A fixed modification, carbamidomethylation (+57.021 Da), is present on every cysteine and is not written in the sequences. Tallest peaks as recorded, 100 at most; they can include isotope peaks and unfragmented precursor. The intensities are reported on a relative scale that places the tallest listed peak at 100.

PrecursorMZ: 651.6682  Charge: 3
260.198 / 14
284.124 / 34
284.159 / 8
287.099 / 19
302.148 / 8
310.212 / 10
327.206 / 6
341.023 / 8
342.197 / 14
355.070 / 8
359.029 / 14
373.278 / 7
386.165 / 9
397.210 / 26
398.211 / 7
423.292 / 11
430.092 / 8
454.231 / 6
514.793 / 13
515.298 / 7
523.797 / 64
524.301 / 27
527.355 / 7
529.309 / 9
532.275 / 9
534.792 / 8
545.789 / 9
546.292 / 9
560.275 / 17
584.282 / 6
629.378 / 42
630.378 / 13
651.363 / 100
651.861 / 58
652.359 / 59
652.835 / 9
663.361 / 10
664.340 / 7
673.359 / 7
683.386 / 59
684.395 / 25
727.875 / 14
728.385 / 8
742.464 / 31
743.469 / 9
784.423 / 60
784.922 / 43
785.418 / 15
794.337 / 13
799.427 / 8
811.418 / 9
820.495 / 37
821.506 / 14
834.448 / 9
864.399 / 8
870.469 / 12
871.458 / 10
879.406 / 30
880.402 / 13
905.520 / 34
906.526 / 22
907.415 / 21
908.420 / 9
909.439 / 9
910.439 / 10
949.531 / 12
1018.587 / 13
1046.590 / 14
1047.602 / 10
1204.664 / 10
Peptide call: GDNVLESGLPESFNVLLK with a sodium ion in place of a proton (+21.982 Da); the site is not settled
Estimated probability: 0.90
From protein: DNA-directed RNA polymerase subunit beta (rpoB, Q1D7U3); Position in protein: 1349-1366; Taxon: Myxococcus xanthus
Ion assignments:
y2 260.198
b3 287.099
int(NVL) 327.206
y3 373.278
b4 386.165
int(GLPE) 397.210
int(GLPE) iso1 398.211
y9-H2O++ 514.793
y9-H2O++ iso1 515.298
y9++ 523.797
y9++ iso1 524.301
y13++ 727.875
y14++ 784.423
y14++ iso1 784.922
y14++ iso2 785.418
b8 794.337
y7 820.495
b9 907.415
b9 iso1 908.420
y8 949.531
y9 1046.590
y9 iso1 1047.602

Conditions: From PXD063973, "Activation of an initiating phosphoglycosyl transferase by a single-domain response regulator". Material from Myxococcus xanthus DK 1622 was analysed. Sample conditions: strain: DK1622 background; material: cells. The protease here was trypsin. Peptides were fragmented with HCD and the spectra were recorded on Orbitrap Exploris 480.